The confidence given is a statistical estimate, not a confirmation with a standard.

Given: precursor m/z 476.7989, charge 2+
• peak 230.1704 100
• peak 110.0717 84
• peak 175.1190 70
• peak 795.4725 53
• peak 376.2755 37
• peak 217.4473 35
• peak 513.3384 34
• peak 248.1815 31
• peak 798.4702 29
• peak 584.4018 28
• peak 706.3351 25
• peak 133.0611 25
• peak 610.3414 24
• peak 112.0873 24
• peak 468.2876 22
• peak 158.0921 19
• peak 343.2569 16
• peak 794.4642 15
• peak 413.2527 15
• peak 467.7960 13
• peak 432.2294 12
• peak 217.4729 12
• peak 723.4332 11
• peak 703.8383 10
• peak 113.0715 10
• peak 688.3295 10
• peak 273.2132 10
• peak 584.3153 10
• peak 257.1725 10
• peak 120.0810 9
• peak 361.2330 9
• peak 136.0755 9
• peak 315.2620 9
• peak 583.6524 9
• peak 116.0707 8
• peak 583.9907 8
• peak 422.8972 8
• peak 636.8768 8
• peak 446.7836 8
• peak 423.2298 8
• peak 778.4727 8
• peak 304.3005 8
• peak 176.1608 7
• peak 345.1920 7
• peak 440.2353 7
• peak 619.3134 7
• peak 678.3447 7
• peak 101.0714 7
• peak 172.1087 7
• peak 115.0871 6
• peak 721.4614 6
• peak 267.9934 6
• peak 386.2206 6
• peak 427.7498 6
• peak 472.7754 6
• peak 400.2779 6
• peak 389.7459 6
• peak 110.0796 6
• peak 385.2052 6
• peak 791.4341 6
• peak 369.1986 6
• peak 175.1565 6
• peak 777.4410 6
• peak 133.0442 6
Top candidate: (tmt)-LGLAHGR (prob. 95%)
Mods: a TMT 6/10/11-plex tag on the N-terminus
Molecular formula: C39[13C]4H74N13[15N]O10
Precursor error: +1.6 ppm
Backbone bonds with an ion: 6 of 6
Taxon: Rattus norvegicus
Fragment annotation: whole tag = 230.1704, immonium H = 110.0717, y1 = 175.1190, b4 = 584.4018, y6 = 610.3414, immonium R-NH3 = 112.0873, precursor-NH3 2+ = 468.2876, y1-NH3 = 158.0921, b1 = 343.2569, precursor-H2O 2+ = 467.7960, b5 2+ = 361.2330, a1 = 315.2620, b6 = 778.4727, y4 = 440.2353, b5 = 721.4614, b2 = 400.2779, b6 2+ = 389.7459, y3 = 369.1986

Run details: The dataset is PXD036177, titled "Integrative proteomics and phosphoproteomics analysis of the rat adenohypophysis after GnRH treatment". This one is from Rattus norvegicus. Recorded for this sample: material: adenohypophysis; multiplexed conditions: negative control and GnRH (gonadorelin) treated. Digestion of the proteins employed trypsin. How were the spectra acquired? On Q Exactive HF, using HCD.